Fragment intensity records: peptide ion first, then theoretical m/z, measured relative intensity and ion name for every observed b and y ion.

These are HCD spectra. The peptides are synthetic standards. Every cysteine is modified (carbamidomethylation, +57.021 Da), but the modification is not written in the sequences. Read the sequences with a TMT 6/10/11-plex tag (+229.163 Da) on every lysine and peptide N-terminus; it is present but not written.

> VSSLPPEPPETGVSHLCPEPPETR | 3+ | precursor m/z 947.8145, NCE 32
1805.85=2 y(16)
1478.71=2 y(13)
1322.62=7 y(11)
1235.58=5 y(10)
1122.06=7 b(19)(2+)
1113.53=21 y(20)(2+)
1098.52=14 y(9)
1009.02=9 b(17)(2+)
985.44=31 y(8)
951.95=59 y(17)(2+)
939.53=66 b(7)
929.00=9 b(16)(2+)
903.43=5 y(16)(2+)
872.46=7 b(15)(2+)
825.41=34 y(7)
790.38=5 y(14)(2+)
739.86=3 y(13)(2+)
713.44=5 b(5)
661.81=5 y(11)(2+)
618.30=9 y(10)(2+)
616.39=100 b(4)
599.31=57 y(5)
503.30=24 b(3)
502.26=3 y(4)
416.27=7 b(2)
329.24=10 b(1)
276.17=17 y(2)
175.12=5 y(1)

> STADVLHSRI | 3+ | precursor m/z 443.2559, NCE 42
724.45=2 y(6)
703.38=8 b(5)
625.38=11 y(5)
604.31=100 b(4)
512.29=38 y(4)
489.29=17 b(3)
418.25=14 b(2)
375.24=19 y(3)
317.20=8 b(1)
288.20=2 y(2)
256.65=14 y(4)(2+)

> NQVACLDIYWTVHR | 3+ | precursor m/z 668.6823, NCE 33
1433.70=3 y(11)
1362.66=4 y(10)
1306.67=6 b(9)
1202.63=7 y(9)
1143.60=17 b(8)
1089.55=27 y(8)
1030.52=69 b(7)
974.52=21 y(7)
915.49=10 b(6)
861.44=81 y(6)
802.41=45 b(5)
698.37=91 y(5)
642.38=100 b(4)
571.34=59 b(3)
545.28=3 y(8)(2+)
512.29=66 y(4)
487.76=6 y(7)(2+)
472.27=46 b(2)
431.22=13 y(6)(2+)
411.25=18 y(3)
349.69=10 y(5)(2+)
344.21=6 b(1)
312.18=16 y(2)
256.65=2 y(4)(2+)
175.12=38 y(1)

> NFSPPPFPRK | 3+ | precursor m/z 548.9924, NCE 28
1301.76=3 y(9)
1154.69=7 y(8)
1067.66=23 y(7)
1016.54=12 b(7)
970.60=20 y(6)
873.55=12 y(5)
675.37=3 b(4)
651.38=43 y(9)(2+)
635.35=9 b(9)(2+)
629.43=6 y(3)
578.31=100 b(3)
577.85=44 y(8)(2+)
534.33=89 y(7)(2+)
491.28=33 b(2)
485.81=16 y(6)(2+)
437.28=6 y(5)(2+)
376.28=33 y(1)
344.21=34 b(1)
315.22=16 y(3)(2+)

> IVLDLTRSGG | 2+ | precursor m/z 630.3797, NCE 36
917.51=36 y(9)
884.57=7 b(6)
818.44=16 y(8)
783.52=19 b(5)
705.35=12 y(7)
670.43=96 b(4)
592.86=3 b(9)(2+)
590.33=100 y(6)
564.35=6 b(8)(2+)
555.41=17 b(3)
520.84=24 b(7)(2+)
477.24=7 y(5)
442.32=34 b(2)
376.19=5 y(4)
343.25=66 b(1)
220.09=10 y(3)
133.06=5 y(2)

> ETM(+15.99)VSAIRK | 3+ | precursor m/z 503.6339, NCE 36
864.43=18 b(6)
803.53=11 y(5)
793.40=14 b(5)
706.36=14 b(4)
607.30=50 b(3)
575.84=14 y(8)(2+)
567.31=14 b(8)(2+)
532.38=7 y(2)
460.26=39 b(2)
451.80=29 y(6)(2+)
402.27=18 y(5)(2+)
376.28=100 y(1)
359.21=43 b(1)
358.75=32 y(4)(2+)
323.23=7 y(3)(2+)
266.69=7 y(2)(2+)

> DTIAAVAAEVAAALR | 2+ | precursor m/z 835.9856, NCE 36
1326.77=23 y(14)
1112.64=55 y(12)
1071.59=20 b(9)
1041.61=50 y(11)
970.57=29 y(10)
942.55=19 b(8)
871.51=84 b(7)
800.47=55 b(6)
701.40=100 b(5)
630.37=53 b(4)
600.38=31 y(6)
559.33=59 b(3)
501.31=15 y(5)
446.24=57 b(2)
436.25=42 y(9)(2+)
400.73=25 y(8)(2+)
345.20=67 b(1)
175.12=77 y(1)

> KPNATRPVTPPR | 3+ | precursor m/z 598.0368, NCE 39
1205.67=8 y(11)
970.61=6 b(5)
809.50=78 b(11)(2+)
760.97=5 b(10)(2+)
712.44=31 b(9)(2+)
666.39=100 y(6)
661.92=5 b(8)(2+)
612.38=4 b(7)(2+)
603.34=63 y(11)(2+)
587.43=48 b(1)
563.86=59 b(6)(2+)
497.79=6 y(9)(2+)
485.81=11 b(5)(2+)
470.27=9 y(4)
462.27=4 y(8)(2+)
435.28=10 b(4)(2+)
411.75=4 y(7)(2+)
399.77=10 b(3)(2+)
369.22=34 y(3)
333.70=3 y(6)(2+)
294.22=33 b(1)(2+)
272.17=4 y(2)
175.12=53 y(1)

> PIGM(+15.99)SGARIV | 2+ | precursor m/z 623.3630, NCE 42
859.45=7 b(7)
806.42=7 y(8)
788.42=12 b(6)
731.40=8 b(5)
644.36=14 b(4)
602.36=65 y(6)
515.33=100 y(5)
508.28=14 b(8)(2+)
497.33=48 b(3)
458.31=10 y(4)
440.31=54 b(2)
387.27=10 y(3)
327.22=8 b(1)
231.17=40 y(2)
118.09=6 y(1)

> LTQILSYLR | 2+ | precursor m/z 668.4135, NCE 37
1161.71=18 b(8)
1048.62=19 b(7)
993.57=77 y(8)
892.53=22 y(7)
885.56=55 b(6)
798.53=45 b(5)
764.47=19 y(6)
685.44=74 b(4)
651.38=21 y(5)
572.36=65 b(3)
538.30=15 y(4)
451.27=8 y(3)
444.30=22 b(2)
343.25=48 b(1)
288.20=9 y(2)
175.12=100 y(1)

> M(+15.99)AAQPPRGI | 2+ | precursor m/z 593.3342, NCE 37
809.46=85 y(8)
738.43=35 y(7)
667.39=18 y(6)
647.34=80 b(4)
539.33=100 y(5)
527.79=7 b(8)(2+)
519.28=32 b(3)
499.28=22 b(7)(2+)
448.24=16 b(2)
442.28=9 y(4)
377.21=28 b(1)
345.22=7 y(3)
189.12=14 y(2)
132.10=3 y(1)

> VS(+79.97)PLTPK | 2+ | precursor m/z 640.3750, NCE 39
784.51=17 y(5)
687.46=3 y(4)
574.38=19 y(3)
496.24=5 b(2)
473.33=100 y(2)
376.28=18 y(1)
329.24=26 b(1)

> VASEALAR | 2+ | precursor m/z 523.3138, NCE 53
717.39=5 y(7)
687.39=19 b(5)
646.35=2 y(6)
616.35=67 b(4)
559.32=3 y(5)
487.31=40 b(3)
430.28=18 y(4)
400.28=34 b(2)
359.24=5 y(3)
329.24=47 b(1)
246.16=16 y(2)
175.12=100 y(1)